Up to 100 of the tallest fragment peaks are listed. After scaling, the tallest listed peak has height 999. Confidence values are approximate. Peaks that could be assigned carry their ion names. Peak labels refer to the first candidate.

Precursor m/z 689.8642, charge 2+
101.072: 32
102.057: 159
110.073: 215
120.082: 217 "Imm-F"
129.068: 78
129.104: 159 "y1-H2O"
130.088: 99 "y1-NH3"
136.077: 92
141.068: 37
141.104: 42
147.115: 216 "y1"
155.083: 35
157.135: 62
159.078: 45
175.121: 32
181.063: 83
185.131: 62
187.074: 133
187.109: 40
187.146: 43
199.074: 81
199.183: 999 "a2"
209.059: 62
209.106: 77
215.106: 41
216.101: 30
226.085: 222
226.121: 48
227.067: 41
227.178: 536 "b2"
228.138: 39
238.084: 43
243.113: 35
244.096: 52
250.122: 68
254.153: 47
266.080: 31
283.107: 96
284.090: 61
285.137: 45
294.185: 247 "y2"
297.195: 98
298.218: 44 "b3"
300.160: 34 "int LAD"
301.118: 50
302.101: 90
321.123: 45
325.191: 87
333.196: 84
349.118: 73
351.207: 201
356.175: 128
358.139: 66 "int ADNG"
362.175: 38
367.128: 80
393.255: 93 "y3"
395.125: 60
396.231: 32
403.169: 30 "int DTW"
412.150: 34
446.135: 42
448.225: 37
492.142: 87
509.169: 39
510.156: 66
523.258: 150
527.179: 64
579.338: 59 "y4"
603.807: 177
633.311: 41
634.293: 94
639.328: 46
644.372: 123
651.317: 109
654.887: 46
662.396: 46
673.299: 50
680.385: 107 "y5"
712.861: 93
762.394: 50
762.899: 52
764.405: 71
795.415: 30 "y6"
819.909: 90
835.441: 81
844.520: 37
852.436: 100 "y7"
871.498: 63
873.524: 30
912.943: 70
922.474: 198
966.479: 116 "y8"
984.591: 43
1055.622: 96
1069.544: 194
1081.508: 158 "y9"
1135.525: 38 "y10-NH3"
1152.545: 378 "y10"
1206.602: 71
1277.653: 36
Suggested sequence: LLADNGDTWVFK, probability 99%
Modifications: none
Elemental formula: C64H95N15O19
Theoretical neutral mass: 1377.6929 Da
Mass error: +15.2 ppm
Share of listed intensity explained: 39%
Bonds covered: 10 of 11
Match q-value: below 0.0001
Precursor neutral mass: 1377.714 Da
Probable co-eluting peptide: ENGEDVFAHFSAIQGDGFK, 3+, precursor 689.99. Ions: b2 244.096, b3 301.118, y3 351.207, y5 523.258, y6 651.317, y7 764.405, y8 835.441, y9 922.474, y10 1069.544, y11 1206.602

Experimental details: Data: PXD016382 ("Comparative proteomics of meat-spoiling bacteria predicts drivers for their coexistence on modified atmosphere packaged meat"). Recorded for this sample: material: bacterial cells; medium: meat simulation medium; time: exponential growth phase. The sample was digested using trypsin. Spectra were recorded on Q Exactive HF-X using HCD fragmentation.